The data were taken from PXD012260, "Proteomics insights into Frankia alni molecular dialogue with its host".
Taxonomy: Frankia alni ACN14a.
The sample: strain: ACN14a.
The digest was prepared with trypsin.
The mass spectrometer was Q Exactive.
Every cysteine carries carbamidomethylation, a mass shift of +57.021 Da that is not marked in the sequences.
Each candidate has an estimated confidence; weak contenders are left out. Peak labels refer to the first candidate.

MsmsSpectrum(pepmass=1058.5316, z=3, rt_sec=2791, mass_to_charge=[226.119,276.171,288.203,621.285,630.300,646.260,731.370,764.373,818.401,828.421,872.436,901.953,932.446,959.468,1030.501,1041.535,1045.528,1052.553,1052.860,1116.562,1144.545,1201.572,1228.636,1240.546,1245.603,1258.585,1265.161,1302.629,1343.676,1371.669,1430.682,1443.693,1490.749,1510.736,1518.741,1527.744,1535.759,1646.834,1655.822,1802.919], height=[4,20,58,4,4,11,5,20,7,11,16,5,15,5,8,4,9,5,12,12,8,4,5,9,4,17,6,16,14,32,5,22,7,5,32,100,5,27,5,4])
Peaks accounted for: y(15) (1527.744); y(2) (288.203); b(14) (1371.669); b(15) (1518.741); b(16) (1646.834); b(29)^2 (1443.693); y(15)^2 (764.373); internal FK (276.171); b(13) (1258.585); b(8) (872.436); y(13) (1302.629); y(9) (932.446); a(14) (1343.676); y(11) (1116.562); precursor-17^3 (1052.860); b(6) (646.260); y(16)^2 (828.421); y(10) (1045.528); b(10) (1030.501); b(11) (1144.545); a(15) (1490.749); y(8) (818.401); b(9) (959.468); y(17)^2 (901.953); y(16) (1655.822); y(7) (731.370); y(15)-17 (1510.736); y(14) (1430.682); internal PQ (226.119); y(12) (1245.603); y(17) (1802.919); b(13)-17^2 (621.285); b(12) (1201.572)
Putative IDs: {"GMERGDLLSANGGIFKPQGEAINSGAAEDIR": 0.99}
Modified residues: none | Calculated monoisotopic mass: 3172.5571 Da | Mass error: +5.0 ppm | Explained intensity: 93% | Source protein: Malate dehydrogenase (mdh, Q0RE66) | Protein's organism: Frankia alni | Neutral mass: 3172.573 Da | Order not shown by the fragments: G1-D6, G25-D29, I30-R31